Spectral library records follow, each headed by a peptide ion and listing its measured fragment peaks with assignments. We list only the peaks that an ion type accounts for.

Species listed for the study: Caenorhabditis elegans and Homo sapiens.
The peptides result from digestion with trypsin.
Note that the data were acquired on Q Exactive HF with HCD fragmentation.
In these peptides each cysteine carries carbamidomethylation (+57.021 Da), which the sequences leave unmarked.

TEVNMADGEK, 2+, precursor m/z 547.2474
84.045 221 Imm-E-H2O
84.081 299 Imm-K-NH3
102.055 341 Imm-E
129.103 619 y1-H2O
130.087 273 y1-NH3
147.113 609 y1
203.103 999 a2
213.087 104 b2-H2O
231.097 877 b2
333.177 311 y3
448.203 191 y4
519.239 232 y5
650.282 146 y6
764.326 305 y7
863.392 286 y8
Confidence: 0.99

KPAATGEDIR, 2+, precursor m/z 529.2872
84.045 144 Imm-E-H2O
84.081 958 Imm-K-NH3
86.097 435 Imm-L/I
101.108 100 a1
102.056 137 Imm-E
112.087 107 Imm-R-NH3
158.093 142 y1-NH3
175.119 783 y1
209.128 77 b2-NH3
226.155 134 b2
240.136 136 internal PAA
279.182 96 b3-H2O
288.203 999 y2
465.242 141 y9++
690.342 128 y6
761.381 164 y7
770.373 114 b8
832.420 237 y8
929.471 400 y9
Confidence: 0.99

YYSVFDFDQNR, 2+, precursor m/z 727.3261
101.071 28 Imm-Q
112.087 23 Imm-R-NH3
120.081 181 Imm-F
136.076 999 Imm-Y
158.093 29 y1-NH3
159.113 90 internal SV-CO
169.097 55 internal SV-H2O
175.119 143 y1
187.107 78 internal SV
223.108 21 internal YS-CO
233.092 21 internal YS-H2O
235.108 24 internal FD-CO
251.103 50 internal YS
263.102 36 internal FD
289.160 32 y2
299.139 536 a2
327.133 185 b2
396.155 203 b3-H2O
400.193 31 y3-NH3
414.165 93 b3
417.221 235 y3
532.248 42 y4
679.316 230 y5
794.342 142 y6
941.411 323 y7
1040.480 95 y8
1127.512 343 y9
1290.577 28 y10
Confidence: 0.99

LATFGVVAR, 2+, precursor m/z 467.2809
72.081 190 Imm-V
74.061 137 Imm-T
86.097 999 Imm-L/I
120.081 310 Imm-F
143.118 94 internal VA-CO
157.134 268 a2
158.092 38 y1-NH3
171.113 56 internal VA
173.092 40 internal AT
175.119 168 y1
185.128 242 b2
221.128 240 internal TF-CO
231.112 49 internal TF-H2O
246.155 43 y2
249.125 42 internal TF
268.165 46 b3-H2O
328.196 33 y3-NH3
345.222 94 y3
366.216 37 y7-H2O++
401.732 70 y8-H2O++
444.291 47 y4
501.315 383 y5
648.386 148 y6
749.433 191 y7
820.469 71 y8
Confidence: 0.99

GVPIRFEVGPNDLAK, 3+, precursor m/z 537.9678
120.081 193 Imm-F
127.087 49 internal GP-CO
129.102 999 a2
130.086 177 y1-NH3
147.113 299 y1
155.081 32 internal GP
157.097 190 b2
169.134 34 internal VP-CO
183.149 171 internal PI-CO
197.129 51 internal VP
200.140 104 y2-H2O
201.124 68 y2-NH3
211.144 71 internal PI
218.150 188 y2
229.118 31 internal EV
327.130 115 internal PND
329.182 123 y6++
331.233 96 y3
367.245 49 internal PIR
384.153 96 internal GPND
400.226 27 b7++
440.211 33 internal PNDL
446.260 52 y4
485.934 57 y13+++
546.305 30 internal IRFE
560.302 68 y5
623.333 70 y11++
643.356 337 internal PIRFE
657.360 108 y6
679.874 111 y12++
714.378 178 y7
728.403 318 y13++
742.425 150 internal PIRFEV
799.448 173 b7
813.449 42 y8
1281.671 41 b12
Confidence: 0.99

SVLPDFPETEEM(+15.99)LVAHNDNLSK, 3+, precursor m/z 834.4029
187.108 999 b2
234.145 227 y2
300.191 97 b3
326.170 111 internal LPD
328.150 95 internal PET
360.155 398 internal PDF
457.196 148 internal PETE
461.271 123 y4
690.340 191 y6
809.379 103 y7-H2O
827.402 239 y7
881.413 138 y8-NH3
889.932 289 y16-CH4SO++
898.436 415 y8
913.416 117 y16-NH3++
921.930 412 y16++
963.461 96 b17++
995.469 134 y17++
997.515 148 y9
1101.497 128 y19++
Confidence: 0.99